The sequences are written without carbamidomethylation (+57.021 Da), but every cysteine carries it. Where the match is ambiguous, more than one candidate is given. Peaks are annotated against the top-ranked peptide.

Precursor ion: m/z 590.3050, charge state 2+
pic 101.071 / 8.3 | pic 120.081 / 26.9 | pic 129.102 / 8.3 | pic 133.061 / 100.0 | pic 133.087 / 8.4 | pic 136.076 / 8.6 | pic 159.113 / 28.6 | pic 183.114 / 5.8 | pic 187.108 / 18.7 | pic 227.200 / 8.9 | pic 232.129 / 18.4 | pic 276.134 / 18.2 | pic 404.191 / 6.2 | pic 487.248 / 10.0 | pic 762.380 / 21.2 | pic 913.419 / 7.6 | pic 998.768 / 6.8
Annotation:
- 101.071: Imm-Q
- 120.081: Imm-F
- 133.061: y1
- 159.113: internal VS-CO
- 187.108: internal VS
- 232.129: y2
- 276.134: internal QF
- 404.191: internal QFQ
- 487.248: b4
- 762.380: b6
Suggested sequence: KTEQFQVSVN
Probability correct: 90%
Chemical formula: C51H82N14O18; Calculated mass: 1178.5932 Da; Error: +1.9 ppm; Backbone bonds with an ion: 4 of 9; From protein: Inter-alpha-trypsin inhibitor heavy chain 4 (ITIH4, A0A8C0M760); Position in protein: 198-207; Protein's organism: Canis lupus; Observed mass: 1178.595 Da; Peptide ends: one end was not made by the enzyme

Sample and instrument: This one is from Canis lupus familiaris. Enzymatic digestion was performed using trypsin. Which instrument? Q Exactive.